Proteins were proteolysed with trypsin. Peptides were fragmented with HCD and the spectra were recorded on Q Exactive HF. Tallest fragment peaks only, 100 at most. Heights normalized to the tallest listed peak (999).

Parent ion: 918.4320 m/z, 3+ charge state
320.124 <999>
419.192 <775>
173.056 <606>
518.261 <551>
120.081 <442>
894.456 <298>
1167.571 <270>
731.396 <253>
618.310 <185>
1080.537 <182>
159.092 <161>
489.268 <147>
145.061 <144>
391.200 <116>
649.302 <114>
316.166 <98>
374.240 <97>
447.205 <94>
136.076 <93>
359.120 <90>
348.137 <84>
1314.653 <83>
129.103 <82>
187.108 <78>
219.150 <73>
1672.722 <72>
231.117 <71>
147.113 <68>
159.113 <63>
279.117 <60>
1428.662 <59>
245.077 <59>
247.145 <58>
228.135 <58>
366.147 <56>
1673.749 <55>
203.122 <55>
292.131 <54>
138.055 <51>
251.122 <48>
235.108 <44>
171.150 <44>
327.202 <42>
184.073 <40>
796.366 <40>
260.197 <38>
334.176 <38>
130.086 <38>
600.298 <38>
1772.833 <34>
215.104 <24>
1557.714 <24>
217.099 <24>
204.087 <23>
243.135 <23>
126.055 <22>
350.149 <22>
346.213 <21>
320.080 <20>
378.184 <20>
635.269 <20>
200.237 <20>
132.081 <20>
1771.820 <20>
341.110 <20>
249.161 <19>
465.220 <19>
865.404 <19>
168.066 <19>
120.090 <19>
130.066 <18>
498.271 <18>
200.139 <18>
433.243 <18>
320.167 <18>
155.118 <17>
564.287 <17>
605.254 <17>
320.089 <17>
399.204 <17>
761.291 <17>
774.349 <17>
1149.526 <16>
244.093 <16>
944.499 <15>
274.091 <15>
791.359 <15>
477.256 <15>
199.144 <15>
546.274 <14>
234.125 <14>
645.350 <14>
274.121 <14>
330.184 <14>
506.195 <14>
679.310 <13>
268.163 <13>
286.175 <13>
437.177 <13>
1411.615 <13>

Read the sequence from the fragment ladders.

With m/z 918.4320 and charge 3+, the precursor has a neutral mass of 2752.274 Da.

y ions in order from the C-terminus, measured from water plus a proton (19.018):
y1 147.113: +128.095 = K
y2 260.197: +113.084 = L/I
y3 374.240: +114.043 = N
y4 489.268: +115.028 = D
y5 618.310: +129.042 = E
y6 731.396: +113.086 = L/I
y7 894.456: +163.060 = Y
y8 1080.537: +186.081 = W
y9 1167.571: +87.034 = S
y? 1557.714: +390.143 = a stretch of undetermined residues
y? 1771.820: +214.106 = a gap that may be D + V (this step gives no order)
MH+ minus the last y ion: 981.46 = a stretch of undetermined residues

The b series goes from the N-terminus, and its starting value is a proton (1.007):
b? 173.056: +172.049 = a gap that may be D + G (this step gives no order)
b? 320.124: +147.068 = F
b? 419.192: +99.068 = V
b? 518.261: +99.069 = V
b? 649.302: +131.041 = M
b? 796.366: +147.064 = F
b? 1673.749: +877.383 = a stretch of undetermined residues

Across the two ladders, b 796.366 to the complement of y 1771.820: 186.10 = a gap that may be S + V (this step gives no order)

Reading, N- to C-terminus: [gap 172.049]FVVMF[gap 186.10][gap 214.106][gap 390.143]SWYLEDNLK (unresolved stretches are given as masses). Mass does not tell L from I, so L stands for either.

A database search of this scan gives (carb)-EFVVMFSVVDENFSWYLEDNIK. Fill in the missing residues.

172.049 = (carb)-E (calculated 172.048)
186.10 = SV (calculated 186.100)
214.106 = VD (calculated 214.095)
390.143 = ENF (calculated 390.154)
The whole peptide comes to 2752.273 Da, against 2752.274 measured.

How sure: 90%
Peaks accounted for: 147.113 = y1, 260.197 = y2, 374.240 = y3, 489.268 = y4, 618.310 = y5, 731.396 = y6, 894.456 = y7, 1080.537 = y8, 1167.571 = y9, 1557.714 = y12, 1771.820 = y14, 173.056 = b1, 320.124 = b2, 419.192 = b3, 518.261 = b4, 649.302 = b5, 796.366 = b6, 1673.749 = b14, 129.103 = y1-18, 130.086 = y1-17, 600.298 = y5-18, 145.061 = a1, 292.131 = a2, 391.200 = a3, 159.113 = SV-28 internal, 171.150 = VV-28 internal, 187.108 = SV internal, 199.144 = VV internal, 200.139 = NI-28 internal, 203.122 = VM-28 internal, 215.104 = VD internal, 217.099 = FS-18 internal, 219.150 = FV-28 internal, 228.135 = NI internal, 231.117 = VM internal, 235.108 = FS internal, 243.135 = LE internal, 244.093 = EN internal, 245.077 = DE internal, 247.145 = FV internal, 251.122 = MF-28 internal, 268.163 = SVV-18 internal, 274.121 = SW internal, 279.117 = MF internal, 286.175 = SVV internal, 316.166 = FSV-18 internal, 330.184 = VVM internal, 334.176 = FSV internal, 341.110 = DEN-18 internal, 346.213 = FVV internal, 348.137 = MFS-18 internal, 350.149 = WY internal, 359.120 = DEN internal, 366.147 = MFS internal, 378.184 = VMF internal, 433.243 = FSVV internal, 465.220 = VMFS internal, 477.256 = FVVM internal, 120.081 = F immonium, 136.076 = Y immonium, 159.092 = W immonium, 1772.833 = y14+i